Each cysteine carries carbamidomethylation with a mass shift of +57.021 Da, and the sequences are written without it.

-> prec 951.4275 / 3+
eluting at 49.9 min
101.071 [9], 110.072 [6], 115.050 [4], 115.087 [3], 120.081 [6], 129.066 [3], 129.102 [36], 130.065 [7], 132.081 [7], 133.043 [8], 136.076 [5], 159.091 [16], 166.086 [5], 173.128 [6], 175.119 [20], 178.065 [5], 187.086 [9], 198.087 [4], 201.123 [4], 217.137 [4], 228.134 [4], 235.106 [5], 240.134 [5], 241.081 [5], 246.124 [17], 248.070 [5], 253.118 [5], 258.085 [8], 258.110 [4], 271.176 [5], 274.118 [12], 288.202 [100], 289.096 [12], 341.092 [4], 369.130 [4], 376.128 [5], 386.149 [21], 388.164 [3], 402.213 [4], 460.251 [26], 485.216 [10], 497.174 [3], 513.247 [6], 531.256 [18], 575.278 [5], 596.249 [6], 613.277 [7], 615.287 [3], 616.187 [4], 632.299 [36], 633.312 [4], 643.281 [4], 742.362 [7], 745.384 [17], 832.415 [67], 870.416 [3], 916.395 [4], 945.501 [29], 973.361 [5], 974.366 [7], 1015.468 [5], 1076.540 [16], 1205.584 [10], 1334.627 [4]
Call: SWKEPCQVQSCQEEMISLGDGDIR [99%]
Mods: only the fixed ones
Molecular formula: C117H186N34O43S3
Monoisotopic mass: 2851.2575 Da
Backbone bonds with an ion: 16 of 23
Measured neutral mass: 2851.261 Da
Order not fixed by the main ion series: S1-W2, P5-Q7, Q9-Q12, G21-D22
Marked peaks:
* 175.119 = y1+
* 288.202 = y2+
* 460.251 = y4+
* 575.278 = y5+
* 632.299 = y6+
* 745.384 = y7+
* 832.415 = y8+
* 945.501 = y9+
* 1076.540 = y10+
* 1205.584 = y11+
* 1334.627 = y12+
* 274.118 = b2+
* 402.213 = b3+
* 531.256 = b4+
* 916.395 = b7+
* 1015.468 = b8+
* 271.176 = y2-NH3+
* 513.247 = b4-H2O+
* 246.124 = a2+
* 173.128 = int. IS-CO
* 201.123 = int. IS
* 228.134 = int. QV
* 248.070 = int. SC
* 258.110 = int. QE
* 289.096 = int. CQ
* 376.128 = int. QSC
* 386.149 = int. PCQ
* 388.164 = int. CQV
* 485.216 = int. PCQV
* 613.277 = int. PCQVQ
* 101.071 = Q immonium
* 133.043 = C(cam) immonium
* 159.091 = W immonium

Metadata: Sample organism: Homo sapiens. Sample conditions: strain: SW480; material: colon carcinoma cells; treatment: KP1537; extract: cytoplasmic fraction; method: shotgun LC-MS/MS, Q Exactive. Enzyme: trypsin. Fragmentation technique: HCD.